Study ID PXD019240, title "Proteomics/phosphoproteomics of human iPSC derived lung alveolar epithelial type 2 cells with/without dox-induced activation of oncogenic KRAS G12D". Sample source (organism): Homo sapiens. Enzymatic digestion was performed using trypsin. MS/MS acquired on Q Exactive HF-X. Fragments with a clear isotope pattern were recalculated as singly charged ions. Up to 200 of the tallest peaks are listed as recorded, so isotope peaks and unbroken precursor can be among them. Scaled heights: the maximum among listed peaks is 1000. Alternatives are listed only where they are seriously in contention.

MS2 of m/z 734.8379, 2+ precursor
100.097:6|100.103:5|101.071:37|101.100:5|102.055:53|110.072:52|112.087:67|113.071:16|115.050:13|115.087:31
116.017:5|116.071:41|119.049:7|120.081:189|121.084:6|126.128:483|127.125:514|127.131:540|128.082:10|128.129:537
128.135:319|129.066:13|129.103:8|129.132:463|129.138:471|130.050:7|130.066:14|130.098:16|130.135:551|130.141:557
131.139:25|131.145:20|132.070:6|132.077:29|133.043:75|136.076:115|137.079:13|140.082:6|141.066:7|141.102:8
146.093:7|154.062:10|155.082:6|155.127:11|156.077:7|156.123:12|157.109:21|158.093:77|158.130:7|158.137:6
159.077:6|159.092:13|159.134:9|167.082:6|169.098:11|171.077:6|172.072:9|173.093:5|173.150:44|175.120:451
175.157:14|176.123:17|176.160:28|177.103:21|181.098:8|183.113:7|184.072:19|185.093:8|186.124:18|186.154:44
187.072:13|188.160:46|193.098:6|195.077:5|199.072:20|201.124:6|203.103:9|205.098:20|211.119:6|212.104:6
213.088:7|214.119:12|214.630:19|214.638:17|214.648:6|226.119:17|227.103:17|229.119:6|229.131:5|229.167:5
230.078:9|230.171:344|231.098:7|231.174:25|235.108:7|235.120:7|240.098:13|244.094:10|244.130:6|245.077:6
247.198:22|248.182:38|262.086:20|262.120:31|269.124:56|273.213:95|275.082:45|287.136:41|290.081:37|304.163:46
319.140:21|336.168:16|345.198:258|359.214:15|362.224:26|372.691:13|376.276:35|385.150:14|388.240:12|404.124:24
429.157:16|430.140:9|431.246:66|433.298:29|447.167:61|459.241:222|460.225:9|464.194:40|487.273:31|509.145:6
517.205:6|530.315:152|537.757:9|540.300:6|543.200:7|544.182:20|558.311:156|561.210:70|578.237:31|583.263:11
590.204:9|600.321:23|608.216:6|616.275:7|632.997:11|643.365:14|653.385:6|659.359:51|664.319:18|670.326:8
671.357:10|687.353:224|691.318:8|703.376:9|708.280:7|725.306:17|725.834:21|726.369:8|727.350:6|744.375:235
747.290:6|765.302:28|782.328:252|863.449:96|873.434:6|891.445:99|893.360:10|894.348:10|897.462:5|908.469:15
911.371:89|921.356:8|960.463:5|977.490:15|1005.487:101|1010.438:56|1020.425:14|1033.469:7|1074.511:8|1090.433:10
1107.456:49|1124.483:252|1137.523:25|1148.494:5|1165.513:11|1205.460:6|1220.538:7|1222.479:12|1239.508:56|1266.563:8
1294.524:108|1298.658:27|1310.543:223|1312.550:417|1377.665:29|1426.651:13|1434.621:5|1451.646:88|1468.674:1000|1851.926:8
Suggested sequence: (tmt)-DNVEGFNC(cam)ER, almost certain, 99%
Modifications: a TMT 6/10/11-plex tag on the N-terminus and carbamidomethylation on C8
Elemental formula: C57[13C]4H94N17[15N]O22S
Precursor mass error: -0.2 ppm
Explained intensity: 78%
Bond coverage: 9 of 9
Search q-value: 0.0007
From protein: Laminin subunit gamma-1 (LAMC1, P11047)
Organism: Homo sapiens
Explained peaks: Imm-E = 102.055, Imm-R-17 = 112.087, Imm-F = 120.081, Imm-F isotope = 121.084, reporter = 126.128, reporter = 127.125, reporter = 127.131, reporter = 128.129, reporter = 128.135, reporter = 129.132, reporter = 129.138, reporter = 130.135, reporter = 130.141, reporter = 131.139, reporter = 131.145, Imm-C(cam) = 133.043, y1-18 = 157.109, y1-17 = 158.093, internal EG-28 = 159.077, y1 = 175.120, y1 isotope = 176.123, internal GF-28 = 177.103, internal NV-28 = 186.124, internal EG = 187.072, internal VE-28 = 201.124, internal GF = 205.098, internal NV = 214.119, internal VE = 229.119, tag ion = 230.171, tag ion isotope = 231.174, internal C(cam)E-28 = 262.086, internal FN = 262.120, internal NC(cam) = 275.082, y2-17 = 287.136, internal C(cam)E = 290.081, y2 = 304.163, internal GFN = 319.140, b1 = 345.198, internal NC(cam)E = 404.124, a2 = 431.246, y3-17 = 447.167, b2 = 459.241, y3 = 464.194, a3 = 530.315, b3-18 = 540.300, b3 = 558.311, y4-17 = 561.210, y4 = 578.237, a4 = 659.359, b4-17 = 670.326, b4 = 687.353, y5-17 = 708.280, y5 = 725.306, p-18^2 = 725.834, b5-18 = 726.369, b5-17 = 727.350, b5 = 744.375, y6-17 = 765.302, y6 = 782.328, a6 = 863.449, b6-18 = 873.434, b6 = 891.445, y7-18 = 893.360, y7-17 = 894.348, y7 = 911.371, a7 = 977.490, b7 = 1005.487, y8 = 1010.438, y9-17 = 1107.456, y9 = 1124.483, a8 = 1137.523, b8-17 = 1148.494, b8 = 1165.513, p = 1468.674